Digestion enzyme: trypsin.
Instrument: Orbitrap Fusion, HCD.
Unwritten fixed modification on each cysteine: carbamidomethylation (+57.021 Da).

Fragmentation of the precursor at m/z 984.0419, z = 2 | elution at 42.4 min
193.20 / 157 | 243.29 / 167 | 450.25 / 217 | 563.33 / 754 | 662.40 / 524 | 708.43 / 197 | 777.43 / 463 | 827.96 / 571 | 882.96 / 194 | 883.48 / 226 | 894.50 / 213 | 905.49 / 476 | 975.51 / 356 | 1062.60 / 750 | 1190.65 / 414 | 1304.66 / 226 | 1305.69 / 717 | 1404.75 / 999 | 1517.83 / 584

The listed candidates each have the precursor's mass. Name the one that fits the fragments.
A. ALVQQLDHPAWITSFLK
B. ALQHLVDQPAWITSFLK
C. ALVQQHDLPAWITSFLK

Candidate B. Ion matches (b and y): 4 for A, 13 for B and 4 for C.

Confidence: very strong, 99%
Fragment ions: 1404.75 (y(12)) | 563.33 (b(5)) | 1062.60 (y(9)) | 1305.69 (y(11)) | 1517.83 (y(13)) | 827.96 (y(14)^2+) | 662.40 (b(6)) | 905.49 (b(8)) | 777.43 (b(7)) | 1190.65 (y(10)) | 883.48 (y(15)-NH3^2+) | 450.25 (b(4)) | 894.50 (y(7)) | 708.43 (y(6)) | 882.96 (y(15)-H2O^2+)